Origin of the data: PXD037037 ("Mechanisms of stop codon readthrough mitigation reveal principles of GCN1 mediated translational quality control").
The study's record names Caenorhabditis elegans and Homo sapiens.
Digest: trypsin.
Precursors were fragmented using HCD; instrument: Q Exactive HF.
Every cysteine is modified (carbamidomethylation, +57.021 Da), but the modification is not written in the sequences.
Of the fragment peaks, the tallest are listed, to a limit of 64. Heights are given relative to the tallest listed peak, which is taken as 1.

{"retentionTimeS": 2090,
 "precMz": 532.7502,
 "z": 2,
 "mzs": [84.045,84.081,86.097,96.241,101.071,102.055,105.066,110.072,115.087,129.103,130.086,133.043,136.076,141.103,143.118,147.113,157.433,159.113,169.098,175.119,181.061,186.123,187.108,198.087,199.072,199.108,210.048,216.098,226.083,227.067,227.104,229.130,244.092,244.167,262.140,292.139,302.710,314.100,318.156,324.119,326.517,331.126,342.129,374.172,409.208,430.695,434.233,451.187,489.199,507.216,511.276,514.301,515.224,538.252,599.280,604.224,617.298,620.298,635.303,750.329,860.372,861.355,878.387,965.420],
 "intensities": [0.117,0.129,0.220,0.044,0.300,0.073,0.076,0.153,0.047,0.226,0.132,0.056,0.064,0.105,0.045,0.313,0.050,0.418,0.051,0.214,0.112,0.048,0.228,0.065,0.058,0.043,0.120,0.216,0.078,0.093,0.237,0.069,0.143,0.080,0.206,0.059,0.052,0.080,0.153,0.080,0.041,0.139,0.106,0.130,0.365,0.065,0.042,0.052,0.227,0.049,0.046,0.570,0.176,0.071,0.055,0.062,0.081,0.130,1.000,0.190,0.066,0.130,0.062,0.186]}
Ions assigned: y(1) +K 147.11; y(2) +D 262.14; y(3) +F 409.21; y(4) +E 538.25; y(5) +P 635.30; y(5) 2+ 318.16; y(6) +D 750.33; y(7) +Q 878.39; y(8) +S 965.42; b(2) +VS 187.11; y(1)-H2O 129.10; y(1)-NH3 130.09; y(5)-H2O 617.30; y(7)-H2O 860.37; y(7)-NH3 861.36; y(7)-H2O 2+ 430.70; b(2)-H2O 169.10; a(2) 159.11; SQ-H2O internal 198.09; PE-CO internal 199.11; SQ internal 216.10; PE internal 227.10; QD internal 244.09; DPE-H2O internal 324.12; SQD internal 331.13; DPE internal 342.13; PEF internal 374.17; DPEF internal 489.20; imm. E-H2O 84.05; imm. K-NH3 84.08; imm. Q 101.07; imm. E 102.06
Putative peptide: VSQDPEFDK
Probability: 99%
Other possibilities: nothing close
Formula: C46H69N11O18
Calculated mass: 1063.4822 Da
Mass error: +3.4 ppm
Intensity explained: 65%
Bond coverage: 8 of 8
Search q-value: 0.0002
Protein match: NADH dehydrogenase [ubiquinone] 1 beta subcomplex subunit 10 (ndub-10, Q93831)
Protein positions: 241-249
Taxon: Caenorhabditis elegans
Measured neutral mass: 1063.486 Da